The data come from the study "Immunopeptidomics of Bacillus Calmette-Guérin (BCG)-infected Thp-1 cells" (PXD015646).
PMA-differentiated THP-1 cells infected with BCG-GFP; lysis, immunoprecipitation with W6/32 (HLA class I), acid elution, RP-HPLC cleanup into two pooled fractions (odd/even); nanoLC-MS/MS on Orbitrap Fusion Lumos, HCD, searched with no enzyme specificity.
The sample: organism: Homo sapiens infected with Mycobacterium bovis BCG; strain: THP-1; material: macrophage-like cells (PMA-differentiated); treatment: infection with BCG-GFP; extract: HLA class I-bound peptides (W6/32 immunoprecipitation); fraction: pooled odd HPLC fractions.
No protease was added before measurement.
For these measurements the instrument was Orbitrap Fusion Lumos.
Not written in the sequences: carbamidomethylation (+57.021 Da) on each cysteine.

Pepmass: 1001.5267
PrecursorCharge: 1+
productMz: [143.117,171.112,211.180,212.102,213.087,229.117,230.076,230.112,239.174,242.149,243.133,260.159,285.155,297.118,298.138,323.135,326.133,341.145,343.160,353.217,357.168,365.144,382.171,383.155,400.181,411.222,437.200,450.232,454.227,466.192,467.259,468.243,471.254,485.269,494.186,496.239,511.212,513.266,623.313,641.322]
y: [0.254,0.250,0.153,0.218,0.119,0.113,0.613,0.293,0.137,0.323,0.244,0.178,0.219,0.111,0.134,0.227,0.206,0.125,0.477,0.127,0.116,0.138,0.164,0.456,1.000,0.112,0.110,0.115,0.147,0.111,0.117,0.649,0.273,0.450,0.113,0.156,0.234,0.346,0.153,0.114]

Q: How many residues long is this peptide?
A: It contains 9 residues.

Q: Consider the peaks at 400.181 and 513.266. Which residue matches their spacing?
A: Gap 113.085: leucine or isoleucine (L/I), residue mass 113.084.

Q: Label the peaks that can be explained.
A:
260.159  y_2
171.112  b_2
285.155  b_3
400.181  b_4
513.266  b_5
641.322  b_6
242.149  y_2-H2O
471.254  y_4-H2O
382.171  b_4-H2O
383.155  b_4-NH3
496.239  b_5-NH3
623.313  b_6-H2O
143.117  a_2
485.269  a_5
343.160  internal LND

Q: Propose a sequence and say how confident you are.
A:
1. GLNDLQTQL: confident

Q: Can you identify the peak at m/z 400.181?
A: m/z 400.181 is labelled b_4, which refers to the first 4 residues (GLND), charge 1+.

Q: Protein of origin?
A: Probable ATP-dependent RNA helicase DDX60 (DDX60, Q8IY21, Homo sapiens), residues 149 to 157.

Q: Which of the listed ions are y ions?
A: y2.